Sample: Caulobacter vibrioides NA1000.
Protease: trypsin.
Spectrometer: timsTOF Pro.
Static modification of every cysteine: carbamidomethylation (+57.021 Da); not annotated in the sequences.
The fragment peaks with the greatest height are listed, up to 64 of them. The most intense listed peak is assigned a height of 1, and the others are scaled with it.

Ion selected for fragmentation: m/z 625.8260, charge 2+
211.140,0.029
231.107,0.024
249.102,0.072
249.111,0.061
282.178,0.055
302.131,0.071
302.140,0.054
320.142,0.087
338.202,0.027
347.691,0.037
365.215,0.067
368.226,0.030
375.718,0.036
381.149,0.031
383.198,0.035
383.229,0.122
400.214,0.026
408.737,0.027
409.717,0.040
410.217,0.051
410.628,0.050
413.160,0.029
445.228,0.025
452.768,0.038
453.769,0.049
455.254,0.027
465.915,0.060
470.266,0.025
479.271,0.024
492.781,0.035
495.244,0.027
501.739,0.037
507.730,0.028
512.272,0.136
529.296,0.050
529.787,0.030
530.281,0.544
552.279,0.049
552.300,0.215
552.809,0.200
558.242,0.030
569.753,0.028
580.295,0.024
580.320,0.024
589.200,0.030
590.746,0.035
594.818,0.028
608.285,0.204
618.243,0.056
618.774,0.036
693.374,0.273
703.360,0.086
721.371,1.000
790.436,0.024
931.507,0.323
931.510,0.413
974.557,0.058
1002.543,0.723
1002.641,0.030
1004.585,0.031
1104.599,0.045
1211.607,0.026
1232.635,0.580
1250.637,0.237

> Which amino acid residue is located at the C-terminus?
Glutamate (E)

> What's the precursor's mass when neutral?
Multiplying (m/z − 1.00728) by 2 gives a neutral mass of 1249.637 Da.

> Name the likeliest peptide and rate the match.
RHGQEIPLATE
Est. probability: 99%

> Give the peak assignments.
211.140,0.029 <unassigned>
231.107,0.024 <unassigned>
249.102,0.072 <unassigned>
249.111,0.061 <y2>
282.178,0.055 <unassigned>
302.131,0.071 <y3-H2O>
302.140,0.054 <unassigned>
320.142,0.087 <y3>
338.202,0.027 <unassigned>
347.691,0.037 <unassigned>
365.215,0.067 <unassigned>
368.226,0.030 <unassigned>
375.718,0.036 <unassigned>
381.149,0.031 <unassigned>
383.198,0.035 <unassigned>
383.229,0.122 <internal-PLAT>
400.214,0.026 <unassigned>
408.737,0.027 <unassigned>
409.717,0.040 <b7(2+)>
410.217,0.051 <unassigned>
410.628,0.050 <unassigned>
413.160,0.029 <unassigned>
445.228,0.025 <unassigned>
452.768,0.038 <unassigned>
453.769,0.049 <unassigned>
455.254,0.027 <unassigned>
465.915,0.060 <unassigned>
470.266,0.025 <unassigned>
479.271,0.024 <unassigned>
492.781,0.035 <unassigned>
495.244,0.027 <unassigned>
501.739,0.037 <unassigned>
507.730,0.028 <unassigned>
512.272,0.136 <y5-H2O>
529.296,0.050 <unassigned>
529.787,0.030 <unassigned>
530.281,0.544 <y5>
552.279,0.049 <unassigned>
552.300,0.215 <b10(2+)>
552.809,0.200 <unassigned>
558.242,0.030 <unassigned>
569.753,0.028 <unassigned>
580.295,0.024 <a5>
580.320,0.024 <unassigned>
589.200,0.030 <unassigned>
590.746,0.035 <unassigned>
594.818,0.028 <unassigned>
608.285,0.204 <b5>
618.243,0.056 <unassigned>
618.774,0.036 <unassigned>
693.374,0.273 <a6>
703.360,0.086 <b6-H2O>
721.371,1.000 <b6>
790.436,0.024 <unassigned>
931.507,0.323 <unassigned>
931.510,0.413 <b8>
974.557,0.058 <a9>
1002.543,0.723 <b9>
1002.641,0.030 <unassigned>
1004.585,0.031 <unassigned>
1104.599,0.045 <unassigned>
1211.607,0.026 <unassigned>
1232.635,0.580 <unassigned>
1250.637,0.237 <unassigned>

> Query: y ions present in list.
y2, y3 and y5.

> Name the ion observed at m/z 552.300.
Ion b10(2+) is the peak at m/z 552.300: the first 10 residues (RHGQEIPLAT), charge 2+.